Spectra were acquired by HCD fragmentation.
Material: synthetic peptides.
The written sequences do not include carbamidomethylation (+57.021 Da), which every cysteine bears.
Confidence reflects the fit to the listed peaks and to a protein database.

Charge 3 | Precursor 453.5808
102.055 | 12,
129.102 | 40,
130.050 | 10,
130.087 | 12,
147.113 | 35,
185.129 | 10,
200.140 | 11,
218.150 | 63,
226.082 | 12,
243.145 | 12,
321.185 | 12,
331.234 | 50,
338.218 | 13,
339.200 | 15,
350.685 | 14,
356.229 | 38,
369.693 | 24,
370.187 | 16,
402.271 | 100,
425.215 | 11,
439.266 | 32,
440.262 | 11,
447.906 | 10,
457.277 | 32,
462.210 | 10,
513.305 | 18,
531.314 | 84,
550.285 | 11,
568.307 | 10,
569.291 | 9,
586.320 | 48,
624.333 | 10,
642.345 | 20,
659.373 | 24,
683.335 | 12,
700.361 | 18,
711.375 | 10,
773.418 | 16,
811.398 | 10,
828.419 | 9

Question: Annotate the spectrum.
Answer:
y1 +K: 147.113
y2 +A: 218.150
y3 +L: 331.234
y4 +A: 402.271
y5 +E: 531.314
y6 +Q: 659.373
y7 +N: 773.418
b2 +KN: 243.145
b3 +L: 356.229
b4 +T: 457.277
b5 +E: 586.320
b6 +N: 700.361
b6++: 350.685
b7 +Q: 828.419
y1-H2O: 129.102
y1-NH3: 130.087
y2-H2O: 200.140
y5-H2O: 513.305
y6-NH3: 642.345
y6-H2O++: 321.185
y10-NH3++: 550.285
b3-H2O: 338.218
b3-NH3: 339.200
b4-H2O: 439.266
b5-H2O: 568.307
b5-NH3: 569.291
b6-NH3: 683.335
b7-NH3: 811.398
precursor-NH3+++: 447.906
int(AL): 185.129
immonium E: 102.055

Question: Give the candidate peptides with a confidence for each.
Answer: KNLTENQEALAK (confident, 99%)

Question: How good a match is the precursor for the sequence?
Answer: The error is +0.3 ppm, given a calculated m/z of 453.5807.

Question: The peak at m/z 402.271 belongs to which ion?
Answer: m/z: 402.271 | Ion: y4 | Description: the last 4 residues (ALAK), charge 1+